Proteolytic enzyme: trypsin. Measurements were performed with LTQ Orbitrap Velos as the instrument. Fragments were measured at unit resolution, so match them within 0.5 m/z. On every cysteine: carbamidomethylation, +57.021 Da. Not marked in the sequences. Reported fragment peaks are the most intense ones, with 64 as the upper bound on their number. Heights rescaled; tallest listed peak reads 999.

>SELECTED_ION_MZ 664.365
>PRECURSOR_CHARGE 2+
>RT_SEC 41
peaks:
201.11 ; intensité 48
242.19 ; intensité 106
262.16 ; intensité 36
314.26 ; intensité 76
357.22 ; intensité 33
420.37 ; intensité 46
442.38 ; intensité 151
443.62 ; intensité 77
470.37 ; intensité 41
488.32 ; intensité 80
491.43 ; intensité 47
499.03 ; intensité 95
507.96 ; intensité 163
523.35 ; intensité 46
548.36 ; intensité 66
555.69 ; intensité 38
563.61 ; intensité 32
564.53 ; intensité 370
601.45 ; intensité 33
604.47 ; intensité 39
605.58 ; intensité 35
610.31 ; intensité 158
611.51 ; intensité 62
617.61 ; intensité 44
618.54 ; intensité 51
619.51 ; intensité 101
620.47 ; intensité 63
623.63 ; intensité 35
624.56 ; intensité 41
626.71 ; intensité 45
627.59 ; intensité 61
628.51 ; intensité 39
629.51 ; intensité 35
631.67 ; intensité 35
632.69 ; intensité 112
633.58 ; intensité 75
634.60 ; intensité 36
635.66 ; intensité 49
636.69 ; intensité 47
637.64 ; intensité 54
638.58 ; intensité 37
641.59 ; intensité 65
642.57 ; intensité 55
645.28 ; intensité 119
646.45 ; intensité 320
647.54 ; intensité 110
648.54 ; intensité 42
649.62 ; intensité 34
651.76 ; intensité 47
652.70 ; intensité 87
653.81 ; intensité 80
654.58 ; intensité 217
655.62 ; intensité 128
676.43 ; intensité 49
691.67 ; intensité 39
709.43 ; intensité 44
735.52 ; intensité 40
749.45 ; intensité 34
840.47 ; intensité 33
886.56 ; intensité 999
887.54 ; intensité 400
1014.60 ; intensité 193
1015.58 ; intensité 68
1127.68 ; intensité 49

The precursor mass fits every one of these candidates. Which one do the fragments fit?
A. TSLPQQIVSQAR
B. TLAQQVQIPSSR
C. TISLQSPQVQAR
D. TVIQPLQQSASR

The answer is D. Matches (b and y ions) = 1 for A, 2 for B, 1 for C and 14 for D.

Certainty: almost certain, 99%
Peak assignments: 886.56 y_8+; 887.54 y_8+ iso1; 564.53 y_10++; 1014.60 y_9+; 507.96 y_9++; 442.38 b_4+; 499.03 y_9-H2O++; 314.26 b_3+; 1015.58 y_9+ iso1; 548.36 y_5+; 1127.68 y_10+; 676.43 y_6+; 201.11 b_2+; 420.37 y_4+; 262.16 y_2+